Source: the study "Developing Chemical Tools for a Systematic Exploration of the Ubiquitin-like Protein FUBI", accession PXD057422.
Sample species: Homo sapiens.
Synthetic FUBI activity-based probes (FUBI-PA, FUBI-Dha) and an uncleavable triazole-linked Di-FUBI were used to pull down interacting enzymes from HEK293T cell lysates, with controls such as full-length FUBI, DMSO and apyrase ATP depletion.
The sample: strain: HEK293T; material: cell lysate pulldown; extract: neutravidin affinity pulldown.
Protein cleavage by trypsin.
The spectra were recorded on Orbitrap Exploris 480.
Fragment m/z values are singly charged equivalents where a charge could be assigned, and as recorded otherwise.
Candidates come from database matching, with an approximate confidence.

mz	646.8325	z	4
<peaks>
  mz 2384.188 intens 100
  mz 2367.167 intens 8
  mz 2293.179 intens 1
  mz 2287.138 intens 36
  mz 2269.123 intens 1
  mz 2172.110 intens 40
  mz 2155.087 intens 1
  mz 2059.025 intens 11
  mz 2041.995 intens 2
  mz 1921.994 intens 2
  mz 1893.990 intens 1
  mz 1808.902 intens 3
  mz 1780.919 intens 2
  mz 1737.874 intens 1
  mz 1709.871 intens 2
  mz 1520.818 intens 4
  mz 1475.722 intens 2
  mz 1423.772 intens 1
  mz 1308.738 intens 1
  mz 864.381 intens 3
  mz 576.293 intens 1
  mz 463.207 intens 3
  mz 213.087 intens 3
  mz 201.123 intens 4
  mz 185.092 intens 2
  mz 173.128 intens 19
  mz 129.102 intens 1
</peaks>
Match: SLPDLGLRQENIRIN(deam)GC(cam)AIQC(cam)R
ID confidence: 0.70
Lower-ranked matches: SLPDLGLRQEN(deam)IRINGC(cam)AIQC(cam)R - 0.10; something else - 0.20
Same sequence; the site is what is uncertain.
Precursor neutral mass: 2583.301 Da
Fragment annotation under the best match: 2384.188 -> y20, 2172.110 -> y18, 2287.138 -> y19, 173.128 -> a2, 2059.025 -> y17, 2367.167 -> y20-NH3, 201.123 -> b2, 213.087 -> internal-PD, 864.381 -> y7, 463.207 -> y3, 185.092 -> internal-PD-CO, 1475.722 -> y12, 2041.995 -> y17-NH3, 2269.123 -> y19-H2O, 2155.087 -> y18-NH3, 576.293 -> y4